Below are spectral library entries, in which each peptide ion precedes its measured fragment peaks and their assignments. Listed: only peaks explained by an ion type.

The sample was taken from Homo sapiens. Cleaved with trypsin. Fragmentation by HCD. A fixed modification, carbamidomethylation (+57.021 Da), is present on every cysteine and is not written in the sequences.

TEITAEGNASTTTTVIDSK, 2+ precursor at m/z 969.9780
<peaks>
129.102, int 109 [y1-H2O]
173.092, int 126 [int. TA]
203.103, int 151 [a2]
231.098, int 519 [b2]
234.145, int 553 [y2]
302.135, int 101 [int. TAE]
344.183, int 251 [b3]
349.173, int 718 [y3]
427.221, int 135 [b4-H2O]
445.230, int 186 [b4]
462.257, int 999 [y4]
498.257, int 237 [b5-H2O]
516.268, int 136 [b5]
561.325, int 256 [y5]
627.301, int 299 [b6-H2O]
645.309, int 266 [b6]
662.375, int 285 [y6]
684.326, int 94 [b7-H2O]
763.420, int 252 [y7]
799.353, int 106 [b8-NH3]
864.467, int 144 [y8]
870.395, int 101 [b9-NH3]
887.409, int 287 [b9]
965.522, int 282 [y9]
1052.550, int 733 [y10]
1123.587, int 355 [y11]
1237.632, int 207 [y12]
1294.652, int 547 [y13]
1423.687, int 230 [y14]
1494.736, int 116 [y15]
</peaks>
Est. probability: 99%

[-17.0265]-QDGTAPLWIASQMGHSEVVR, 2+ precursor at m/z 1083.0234
<peaks>
175.119, int 285 [y1]
183.149, int 452 [int. PL-CO]
211.144, int 267 [int. PL]
367.124, int 627 [b4-H2O]
385.135, int 404 [b4]
397.223, int 513 [int. PLW]
438.161, int 619 [b5-H2O]
456.171, int 663 [b5]
553.224, int 297 [b6]
666.308, int 212 [b7]
783.409, int 271 [y7]
852.386, int 186 [b8]
914.449, int 205 [y8]
1129.539, int 444 [y10]
1200.576, int 999 [y11]
1313.661, int 529 [y12]
1314.663, int 567 [y12 13C]
1499.739, int 277 [y13]
1500.742, int 382 [y13 13C]
</peaks>
Est. probability: 99%

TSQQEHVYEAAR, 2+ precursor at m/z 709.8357
<peaks>
158.093, int 132 [y1-NH3]
161.092, int 145 [a2]
175.119, int 634 [y1]
189.087, int 106 [b2]
216.098, int 157 [int. SQ]
246.156, int 98 [y2]
257.124, int 140 [int. QQ]
267.109, int 97 [int. EH]
293.112, int 111 [int. YE]
299.134, int 147 [b3-H2O]
317.193, int 396 [y3]
423.217, int 209 [y7^2+]
445.203, int 151 [b4]
446.234, int 201 [y4]
542.763, int 98 [y9-H2O^2+]
543.254, int 111 [y9-NH3^2+]
606.790, int 143 [y10-H2O^2+]
607.284, int 289 [y10-NH3^2+]
609.299, int 874 [y5]
659.311, int 193 [y11^2+]
691.342, int 243 [y6-NH3]
700.829, int 111 [p-H2O^2+]
845.425, int 999 [y7]
974.468, int 662 [y8]
1085.502, int 156 [y9-NH3]
1102.528, int 495 [y9]
1230.579, int 102 [y10]
</peaks>
Est. probability: 99%